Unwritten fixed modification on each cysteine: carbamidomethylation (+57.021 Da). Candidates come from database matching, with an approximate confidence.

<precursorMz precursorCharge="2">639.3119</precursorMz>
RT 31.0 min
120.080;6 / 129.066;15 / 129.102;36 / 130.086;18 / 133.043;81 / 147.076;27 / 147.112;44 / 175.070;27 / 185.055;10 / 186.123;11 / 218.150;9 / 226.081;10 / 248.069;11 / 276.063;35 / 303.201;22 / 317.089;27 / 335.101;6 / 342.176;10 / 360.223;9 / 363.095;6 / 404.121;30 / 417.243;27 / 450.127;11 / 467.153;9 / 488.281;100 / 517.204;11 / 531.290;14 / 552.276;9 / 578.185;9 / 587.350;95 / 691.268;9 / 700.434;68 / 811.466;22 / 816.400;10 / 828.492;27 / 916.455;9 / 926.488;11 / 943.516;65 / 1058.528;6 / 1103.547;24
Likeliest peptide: SSCDQLVANGVK (confident, 99%)
Mods: only the fixed ones
Formula: C51H88N16O20S
Intensity explained: 88%
Backbone bonds with an ion: 9 of 11
From protein: Apolipophorins (100120378, A0A7M7G5E8)
Residues: 3015-3026
Protein's organism: Nasonia vitripennis
Neutral mass: 1276.609 Da
Order not shown by the fragments: G10-V11
Fragment matches:
y1-H2O	129.102
y1-NH3	130.086
imm. C(cam)	133.043
a2	147.076
y1	147.112
b2	175.070
int. SC	248.069
int. CD	276.063
y3	303.201
b3-H2O	317.089
b3	335.101
int. VANG	342.176
int. SCD	363.095
int. CDQ	404.121
y4	417.243
b4	450.127
y5	488.281
int. CDQL	517.204
y10²⁺	552.276
b5	578.185
y6	587.350
b6	691.268
y7	700.434
y8-NH3	811.466
y8	828.492
y9-NH3	926.488
y9	943.516
y10	1103.547

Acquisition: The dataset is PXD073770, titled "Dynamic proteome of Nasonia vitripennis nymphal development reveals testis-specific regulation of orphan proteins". The sample comes from Nasonia vitripennis. Proteins were digested with trypsin. Acquisition instrument: Q Exactive HF.